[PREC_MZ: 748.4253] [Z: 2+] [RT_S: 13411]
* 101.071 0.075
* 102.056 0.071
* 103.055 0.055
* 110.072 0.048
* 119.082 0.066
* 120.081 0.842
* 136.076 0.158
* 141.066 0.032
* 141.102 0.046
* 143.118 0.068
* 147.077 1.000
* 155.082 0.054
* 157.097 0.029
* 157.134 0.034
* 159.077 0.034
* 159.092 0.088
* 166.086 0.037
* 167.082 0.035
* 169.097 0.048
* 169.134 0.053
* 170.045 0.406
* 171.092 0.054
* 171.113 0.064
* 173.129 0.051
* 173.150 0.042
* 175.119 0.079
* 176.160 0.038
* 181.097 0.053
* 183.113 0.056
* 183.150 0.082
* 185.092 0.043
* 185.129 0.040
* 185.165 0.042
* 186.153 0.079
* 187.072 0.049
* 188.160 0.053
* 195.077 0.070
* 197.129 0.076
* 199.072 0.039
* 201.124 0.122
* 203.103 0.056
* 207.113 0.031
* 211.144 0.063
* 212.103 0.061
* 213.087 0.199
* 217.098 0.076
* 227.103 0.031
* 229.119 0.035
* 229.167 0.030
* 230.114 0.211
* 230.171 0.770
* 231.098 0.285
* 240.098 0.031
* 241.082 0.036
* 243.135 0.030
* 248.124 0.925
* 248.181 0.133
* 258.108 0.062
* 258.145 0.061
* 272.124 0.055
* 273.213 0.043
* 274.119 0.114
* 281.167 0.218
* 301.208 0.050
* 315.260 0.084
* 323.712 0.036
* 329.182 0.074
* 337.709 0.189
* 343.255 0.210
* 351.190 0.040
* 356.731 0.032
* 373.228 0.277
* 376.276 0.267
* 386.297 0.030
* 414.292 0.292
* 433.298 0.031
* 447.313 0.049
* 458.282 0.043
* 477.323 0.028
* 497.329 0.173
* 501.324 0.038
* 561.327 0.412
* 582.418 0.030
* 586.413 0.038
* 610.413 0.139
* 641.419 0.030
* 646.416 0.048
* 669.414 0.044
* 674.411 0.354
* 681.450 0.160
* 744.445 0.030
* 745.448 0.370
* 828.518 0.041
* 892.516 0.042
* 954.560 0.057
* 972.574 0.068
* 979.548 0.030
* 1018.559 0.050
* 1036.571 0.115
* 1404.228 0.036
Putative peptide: [TMT6plex]-LAM[Oxidation]LAFSGIVTQ
Confidence: firm
PTMs: a TMT 6/10/11-plex tag on the N-terminus and oxidation on M3; Formula: C65[13C]4H115N14[15N]O19S; Theoretical neutral mass: 1494.8319 Da; Mass error: +2.8 ppm; Explained intensity: 61%; Cleavages seen: 10 of 11; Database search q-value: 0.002; Order not shown by the fragments: I9-V10
What each peak is: 147.077 y1, 248.124 y2, 120.081 imm(F), 230.171 tag ion, 561.327 b3, 745.448 b5, 674.411 b4, 414.292 b2, 231.098 y2-NH3, 230.114 y2-H2O, 343.255 b1, 497.329 b3-CH4SO, 681.450 b5-CH4SO, 610.413 b4-CH4SO, 201.124 internal VT, 1036.571 b8, 315.260 a1, 101.071 imm(Q), 329.182 y3-H2O, 972.574 b8-CH4SO, 143.118 internal GI-CO, 171.113 internal GI, 258.145 internal SGI, 183.113 internal VT-H2O, 173.129 internal VT-CO, 1018.559 b8-H2O, 646.416 a4, 892.516 b6, 828.518 b6-CH4SO, 185.129 internal LA, 157.134 internal LA-CO, 386.297 a2, 979.548 b7

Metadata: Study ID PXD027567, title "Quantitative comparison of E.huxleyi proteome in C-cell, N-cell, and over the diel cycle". The biological material was derived from Emiliania huxleyi. Proteins were proteolysed with trypsin. Fragmentation: HCD; instrument: Q Exactive HF.